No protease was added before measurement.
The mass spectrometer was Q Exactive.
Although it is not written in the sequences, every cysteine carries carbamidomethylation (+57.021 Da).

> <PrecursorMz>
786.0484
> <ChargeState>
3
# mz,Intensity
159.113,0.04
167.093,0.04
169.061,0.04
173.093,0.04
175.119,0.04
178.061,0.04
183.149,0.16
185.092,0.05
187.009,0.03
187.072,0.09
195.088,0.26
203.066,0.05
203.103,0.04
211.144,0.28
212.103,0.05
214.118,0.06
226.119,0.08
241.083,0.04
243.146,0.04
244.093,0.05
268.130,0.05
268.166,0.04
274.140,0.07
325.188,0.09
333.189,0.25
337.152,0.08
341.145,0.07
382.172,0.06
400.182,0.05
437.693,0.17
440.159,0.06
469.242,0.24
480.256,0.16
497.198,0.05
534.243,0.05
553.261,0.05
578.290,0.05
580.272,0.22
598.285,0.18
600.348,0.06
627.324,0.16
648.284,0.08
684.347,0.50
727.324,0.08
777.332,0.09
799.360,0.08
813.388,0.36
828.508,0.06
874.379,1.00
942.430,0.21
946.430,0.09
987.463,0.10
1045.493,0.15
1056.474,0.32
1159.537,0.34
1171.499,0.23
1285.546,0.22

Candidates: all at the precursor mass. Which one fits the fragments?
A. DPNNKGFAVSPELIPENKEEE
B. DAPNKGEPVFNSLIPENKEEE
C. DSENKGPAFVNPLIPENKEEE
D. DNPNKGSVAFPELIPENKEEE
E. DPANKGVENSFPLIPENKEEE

It's C: DSENKGPAFVNPLIPENKEEE. In terms of matched b and y ions, the counts are 6 for A, 7 for B, 13 for C, 6 for D and 8 for E.

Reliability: 99%
Fragment annotation: {"b2+": 203.066, "GPA internal": 226.119, "NPL internal": 325.188, "PEN internal": 341.145, "b8++": 400.182, "y7++": 437.693, "PENK internal": 469.242, "y4+": 534.243, "b11++": 580.272, "PENKE internal": 598.285, "y5+": 648.284, "PENKEE internal": 727.324, "y6+": 777.332, "b8+": 799.360, "y7+": 874.379, "b9+": 946.430, "y8+": 987.463, "b10+": 1045.493, "b11+": 1159.537}